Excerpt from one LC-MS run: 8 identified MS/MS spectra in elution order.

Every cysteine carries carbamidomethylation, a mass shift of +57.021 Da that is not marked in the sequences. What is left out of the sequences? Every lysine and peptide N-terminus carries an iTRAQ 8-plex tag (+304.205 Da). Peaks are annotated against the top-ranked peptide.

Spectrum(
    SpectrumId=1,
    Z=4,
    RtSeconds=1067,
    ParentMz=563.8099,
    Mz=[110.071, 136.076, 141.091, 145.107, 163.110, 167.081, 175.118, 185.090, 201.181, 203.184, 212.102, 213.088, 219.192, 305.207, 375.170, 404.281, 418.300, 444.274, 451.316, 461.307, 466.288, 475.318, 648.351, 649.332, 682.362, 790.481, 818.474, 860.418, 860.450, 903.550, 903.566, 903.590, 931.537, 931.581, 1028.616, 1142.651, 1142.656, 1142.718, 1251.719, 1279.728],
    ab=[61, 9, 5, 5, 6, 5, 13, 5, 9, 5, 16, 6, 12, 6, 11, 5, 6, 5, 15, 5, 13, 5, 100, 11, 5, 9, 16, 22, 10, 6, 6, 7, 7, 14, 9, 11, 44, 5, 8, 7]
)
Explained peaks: 110.071 [H immonium], 136.076 [Y immonium], 175.118 [y1], 185.090 [PD-CO internal], 212.102 [PN internal], 213.088 [PD internal], 461.307 [b1], 466.288 [b5(2+)], 648.351 [y5], 790.481 [a4], 818.474 [b4], 860.418 [y7], 903.566 [a5], 931.581 [b5], 1028.616 [b6], 1142.656 [b7], 1251.719 [a8], 1279.728 [b8]
Possible peptides:
* RPPYIPNHIPDPNYVR - 99%
Theoretical neutral mass: 2251.2169 Da
Precursor error: -2.8 ppm
Bond coverage: 9 of 15
Residues whose order the peaks leave open: P2-Y4, P10-D11, P12-V15

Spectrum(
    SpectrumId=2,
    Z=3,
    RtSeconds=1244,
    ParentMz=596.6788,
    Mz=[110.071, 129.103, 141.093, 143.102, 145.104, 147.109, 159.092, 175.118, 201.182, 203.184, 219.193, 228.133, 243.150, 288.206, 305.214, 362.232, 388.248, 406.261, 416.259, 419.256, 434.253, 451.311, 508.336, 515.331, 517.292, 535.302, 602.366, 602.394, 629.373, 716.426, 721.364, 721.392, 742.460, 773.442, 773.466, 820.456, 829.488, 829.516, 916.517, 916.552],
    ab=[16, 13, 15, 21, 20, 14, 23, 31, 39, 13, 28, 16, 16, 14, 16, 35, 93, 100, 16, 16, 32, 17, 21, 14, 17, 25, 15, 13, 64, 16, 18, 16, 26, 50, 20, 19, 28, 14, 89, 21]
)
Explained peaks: 175.118 [y1], 228.133 [LN internal], 288.206 [y2], 305.214 [whole tag], 406.261 [b1], 416.259 [y3], 515.331 [y4], 629.373 [y5], 716.426 [b5], 742.460 [y6], 773.442 [b6], 829.488 [y7], 916.517 [y8]
Possible peptides:
* TPVGGGVSSLNVQLR - 99%
Theoretical neutral mass: 1787.0208 Da
Precursor error: -3.5 ppm
Bond coverage: 11 of 14
Residues whose order the peaks leave open: P2-G5

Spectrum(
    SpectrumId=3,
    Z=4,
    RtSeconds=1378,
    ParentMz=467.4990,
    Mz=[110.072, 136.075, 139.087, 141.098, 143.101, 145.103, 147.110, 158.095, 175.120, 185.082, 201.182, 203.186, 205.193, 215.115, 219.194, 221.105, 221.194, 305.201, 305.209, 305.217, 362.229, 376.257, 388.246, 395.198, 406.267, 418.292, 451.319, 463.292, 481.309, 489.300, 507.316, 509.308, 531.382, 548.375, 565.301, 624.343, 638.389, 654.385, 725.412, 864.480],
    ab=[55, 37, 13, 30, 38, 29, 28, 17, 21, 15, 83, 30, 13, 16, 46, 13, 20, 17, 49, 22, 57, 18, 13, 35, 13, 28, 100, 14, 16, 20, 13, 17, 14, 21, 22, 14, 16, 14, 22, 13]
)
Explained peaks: 110.072 [H immonium], 136.075 [Y immonium], 175.120 [y1], 215.115 [y2-NH3], 305.209 [whole tag], 362.229 [b1], 395.198 [y3], 481.309 [a2], 565.301 [y5], 864.480 [b5]
Possible peptides:
* GFNLQHVSDGLYGR - 90%
Theoretical neutral mass: 1865.9691 Da
Precursor error: -1.2 ppm
Bond coverage: 5 of 13
Residues whose order the peaks leave open: F2-Q5, H6-D9, G10-L11, Y12-G13

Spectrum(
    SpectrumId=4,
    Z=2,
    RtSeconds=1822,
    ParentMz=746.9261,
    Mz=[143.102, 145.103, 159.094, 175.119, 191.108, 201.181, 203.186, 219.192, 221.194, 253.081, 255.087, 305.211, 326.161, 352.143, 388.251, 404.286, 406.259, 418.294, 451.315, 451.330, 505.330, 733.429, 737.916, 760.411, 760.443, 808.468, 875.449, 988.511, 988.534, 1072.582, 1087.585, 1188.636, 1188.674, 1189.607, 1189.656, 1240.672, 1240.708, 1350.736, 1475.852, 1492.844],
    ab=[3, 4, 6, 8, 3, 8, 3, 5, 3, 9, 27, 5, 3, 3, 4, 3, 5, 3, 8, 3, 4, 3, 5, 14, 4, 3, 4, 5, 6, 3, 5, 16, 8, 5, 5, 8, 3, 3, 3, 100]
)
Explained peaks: 159.094 [W immonium], 175.119 [y1], 305.211 [whole tag], 406.259 [b1], 505.330 [b2], 733.429 [b4], 737.916 [prec-H2O(2+)], 760.411 [y7], 875.449 [y8], 988.511 [y9], 1087.585 [y10], 1492.844 [prec]
Possible peptides:
* TVLDSGWLAAR - 99%
Theoretical neutral mass: 1491.8352 Da
Precursor error: +1.6 ppm
Bond coverage: 5 of 10
Residues whose order the peaks leave open: S5-A10

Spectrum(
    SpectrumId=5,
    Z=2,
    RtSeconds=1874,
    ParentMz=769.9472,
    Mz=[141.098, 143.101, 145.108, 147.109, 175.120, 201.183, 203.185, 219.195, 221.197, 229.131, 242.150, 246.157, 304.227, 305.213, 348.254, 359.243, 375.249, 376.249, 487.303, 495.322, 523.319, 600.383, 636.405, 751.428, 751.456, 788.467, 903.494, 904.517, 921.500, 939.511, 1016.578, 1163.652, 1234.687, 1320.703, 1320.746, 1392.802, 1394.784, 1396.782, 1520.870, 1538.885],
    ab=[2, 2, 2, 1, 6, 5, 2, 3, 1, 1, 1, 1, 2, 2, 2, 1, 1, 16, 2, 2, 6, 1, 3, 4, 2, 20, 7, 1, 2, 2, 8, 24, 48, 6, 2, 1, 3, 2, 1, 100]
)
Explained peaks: 175.120 [y1], 229.131 [y2-NH3], 246.157 [y2], 305.213 [whole tag], 348.254 [a1], 359.243 [y3], 376.249 [b1], 487.303 [y4], 495.322 [a2], 523.319 [b2], 600.383 [y5], 636.405 [b3], 751.428 [b4], 788.467 [y7], 903.494 [y8], 921.500 [b6-H2O], 939.511 [b6], 1016.578 [y9], 1163.652 [y10], 1538.885 [prec]
Possible peptides:
* AFIDSTIQLAR - 99%
Theoretical neutral mass: 1537.8771 Da
Precursor error: +1.8 ppm
Bond coverage: 9 of 10
Residues whose order the peaks leave open: S5-T6

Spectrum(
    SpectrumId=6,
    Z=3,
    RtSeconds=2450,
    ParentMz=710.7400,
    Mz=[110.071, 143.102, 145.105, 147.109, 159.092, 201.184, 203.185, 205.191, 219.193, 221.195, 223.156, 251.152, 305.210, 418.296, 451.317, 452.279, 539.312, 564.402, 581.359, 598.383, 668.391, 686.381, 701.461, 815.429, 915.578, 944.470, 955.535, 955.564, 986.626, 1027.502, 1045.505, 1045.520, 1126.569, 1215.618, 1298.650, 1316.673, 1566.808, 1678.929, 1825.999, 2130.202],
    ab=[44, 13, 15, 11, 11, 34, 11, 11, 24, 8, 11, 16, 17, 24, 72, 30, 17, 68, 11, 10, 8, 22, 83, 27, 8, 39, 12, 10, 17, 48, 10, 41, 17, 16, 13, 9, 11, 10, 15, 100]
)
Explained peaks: 110.071 [H immonium], 223.156 [LH-CO internal], 251.152 [LH internal], 305.210 [whole tag], 451.317 [y1], 452.279 [b1], 539.312 [b2], 564.402 [y2], 686.381 [b3], 701.461 [y3], 815.429 [b4], 944.470 [b5], 986.626 [y6], 1027.502 [b6-H2O], 1045.520 [b6], 1126.569 [b7-H2O], 1215.618 [b8], 1298.650 [b9-H2O], 1316.673 [b9], 1566.808 [b11], 1678.929 [y12], 2130.202 [prec]
Possible peptides:
* FSFEETVATLHLK - 99%
Theoretical neutral mass: 2129.1982 Da
Precursor error: -0.0 ppm
Bond coverage: 12 of 12
Protein: Water stress and hypersensitive response domain-containing protein (Ahy_A07g031510, A0A445C427)
Location: 194-206
Residues whose order the peaks leave open: none

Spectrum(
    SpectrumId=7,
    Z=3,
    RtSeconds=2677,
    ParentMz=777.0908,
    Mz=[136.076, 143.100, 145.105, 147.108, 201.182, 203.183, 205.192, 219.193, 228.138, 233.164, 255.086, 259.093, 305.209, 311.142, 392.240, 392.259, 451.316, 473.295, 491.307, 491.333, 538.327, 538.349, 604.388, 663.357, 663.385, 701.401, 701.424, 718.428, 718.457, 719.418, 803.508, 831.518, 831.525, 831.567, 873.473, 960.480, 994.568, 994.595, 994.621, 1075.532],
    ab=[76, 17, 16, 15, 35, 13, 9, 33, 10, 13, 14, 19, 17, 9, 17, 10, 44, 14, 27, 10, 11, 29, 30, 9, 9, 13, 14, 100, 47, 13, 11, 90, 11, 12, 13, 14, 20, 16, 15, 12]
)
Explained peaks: 136.076 [Y immonium], 305.209 [whole tag], 392.240 [b1], 451.316 [y1], 473.295 [b2-H2O], 491.307 [b2], 538.349 [y2], 604.388 [b3], 701.424 [y3], 718.428 [b4], 831.525 [b5], 873.473 [y5], 960.480 [y6], 994.595 [b6], 1075.532 [y7]
Possible peptides:
* SVLNLYFLDSGDYSK - 90%
* SVLNLYFIDSGDYSK - 10%
Theoretical neutral mass: 2328.2463 Da
Precursor error: +1.8 ppm
Bond coverage: 12 of 14
Residues whose order the peaks leave open: F7-L8, G11-D12

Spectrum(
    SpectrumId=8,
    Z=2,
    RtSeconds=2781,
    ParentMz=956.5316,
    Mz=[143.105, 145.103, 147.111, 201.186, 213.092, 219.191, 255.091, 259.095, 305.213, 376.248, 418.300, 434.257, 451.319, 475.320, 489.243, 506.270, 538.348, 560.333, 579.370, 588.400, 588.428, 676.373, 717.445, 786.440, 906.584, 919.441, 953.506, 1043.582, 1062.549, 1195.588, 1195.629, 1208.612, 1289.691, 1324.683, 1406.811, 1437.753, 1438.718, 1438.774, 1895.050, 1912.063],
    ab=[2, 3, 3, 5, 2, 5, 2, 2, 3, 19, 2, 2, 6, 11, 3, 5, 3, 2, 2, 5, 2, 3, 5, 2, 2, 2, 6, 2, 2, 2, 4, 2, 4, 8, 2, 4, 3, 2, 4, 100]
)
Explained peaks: 305.213 [whole tag], 376.248 [b1], 475.320 [b2], 489.243 [y4-NH3], 506.270 [y4], 588.400 [b3], 676.373 [y6], 717.445 [b4], 1195.629 [y10], 1406.811 [b10], 1437.753 [y12]
Possible peptides:
* AVIELENYGLPFSR - 90%
Theoretical neutral mass: 1911.0409 Da
Precursor error: +4.1 ppm
Bond coverage: 6 of 13
Residues whose order the peaks leave open: L5-Y8, G9-L10, P11-R14

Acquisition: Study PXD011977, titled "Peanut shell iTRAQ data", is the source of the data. The sample was prepared from Arachis hypogaea. Experimental condition: run type: fraction series; material: shell; extract: high-pH reversed-phase peptide fraction; itraq channels: mixed treatment conditions. Proteins were cut into peptides with trypsin. The experiment used TripleTOF 5600 as its mass spectrometer.